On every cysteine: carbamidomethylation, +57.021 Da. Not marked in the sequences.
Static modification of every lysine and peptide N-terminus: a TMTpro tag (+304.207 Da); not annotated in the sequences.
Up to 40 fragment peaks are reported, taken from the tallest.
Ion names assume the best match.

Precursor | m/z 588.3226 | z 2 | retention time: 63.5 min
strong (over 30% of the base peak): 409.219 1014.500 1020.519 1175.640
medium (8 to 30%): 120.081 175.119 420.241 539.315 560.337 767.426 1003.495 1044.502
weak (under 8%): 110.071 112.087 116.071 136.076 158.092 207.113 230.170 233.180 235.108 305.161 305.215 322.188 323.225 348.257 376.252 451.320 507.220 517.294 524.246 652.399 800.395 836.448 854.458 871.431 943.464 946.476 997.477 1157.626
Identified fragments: immonium R-17 (112.09) | immonium F (120.08) | immonium Y (136.08) | y1-17 (158.09) | y1 (175.12) | y2-17 (305.16) | whole tag (305.22) | y2 (322.19) | a1 (348.26) | b1 (376.25) | y3 (409.22) | y4-17 (507.22) | y4 (524.25) | b2 (539.32) | b3 (652.40) | b4 (767.43) | y6 (800.40) | b5-18 (836.45) | b5 (854.46) | parent (1175.64)
Assignment: AYIDSFR
Match confidence: secure, 99%
Also possible: nothing close
Mods: only the fixed ones
Mass error: -0.1 ppm
Matched intensity: 42%
Backbone bonds with an ion: 6 of 6
Protein: Aspartate--tRNA ligase, cytoplasmic (Dars1, P15178)
Taxon: Rattus norvegicus
Observed mass: 1174.631 Da
Stretches of unproven order: none

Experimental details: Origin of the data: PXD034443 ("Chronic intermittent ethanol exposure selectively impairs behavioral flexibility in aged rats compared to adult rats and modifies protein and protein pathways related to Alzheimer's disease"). Material from Rattus norvegicus was analysed. The sample: material: hippocampus; time: young adult (8 weeks old at start); tmt mix: ethanol gavage and water gavage rats; fraction: 3. Digestion was done with trypsin. Instrument = Q Exactive HF.